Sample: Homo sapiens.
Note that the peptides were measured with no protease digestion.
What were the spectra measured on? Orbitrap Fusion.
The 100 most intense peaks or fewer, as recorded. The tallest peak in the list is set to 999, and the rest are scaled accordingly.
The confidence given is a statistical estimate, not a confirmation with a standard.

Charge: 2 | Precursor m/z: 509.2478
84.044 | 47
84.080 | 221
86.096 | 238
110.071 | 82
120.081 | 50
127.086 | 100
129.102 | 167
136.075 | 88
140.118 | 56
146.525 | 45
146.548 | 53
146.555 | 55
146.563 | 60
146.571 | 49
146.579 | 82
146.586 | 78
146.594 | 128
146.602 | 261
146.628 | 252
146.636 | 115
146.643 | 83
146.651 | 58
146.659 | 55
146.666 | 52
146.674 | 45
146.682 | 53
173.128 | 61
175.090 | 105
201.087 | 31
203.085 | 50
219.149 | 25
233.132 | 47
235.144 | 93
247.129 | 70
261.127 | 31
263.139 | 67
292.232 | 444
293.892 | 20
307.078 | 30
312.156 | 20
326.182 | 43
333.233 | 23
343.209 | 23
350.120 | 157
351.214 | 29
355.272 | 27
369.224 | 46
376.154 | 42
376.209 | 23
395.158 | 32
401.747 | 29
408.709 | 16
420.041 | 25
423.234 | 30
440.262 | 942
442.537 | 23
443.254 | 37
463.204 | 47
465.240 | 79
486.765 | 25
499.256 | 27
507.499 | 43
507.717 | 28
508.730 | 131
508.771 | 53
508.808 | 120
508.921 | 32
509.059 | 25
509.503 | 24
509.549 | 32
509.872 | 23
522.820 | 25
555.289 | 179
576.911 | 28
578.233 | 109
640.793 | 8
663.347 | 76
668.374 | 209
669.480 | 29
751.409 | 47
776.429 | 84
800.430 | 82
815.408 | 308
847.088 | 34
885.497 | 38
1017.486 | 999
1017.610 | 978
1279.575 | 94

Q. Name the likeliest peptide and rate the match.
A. MSMIDPPRA
How sure: 98%
Lower-ranked matches: nothing close

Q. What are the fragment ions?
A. 86.10: imm L/I | 326.18: y3-NH3 | 343.21: y3 | 350.12: b3 | 351.21: int PPR | 423.23: y4-NH3 | 440.26: y4 | 463.20: b4 | 555.29: y5 | 578.23: b5 | 668.37: y6 | 1017.49: precursor

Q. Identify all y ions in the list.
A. y3, y4, y5 and y6.

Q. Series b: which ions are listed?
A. b3, b4 and b5.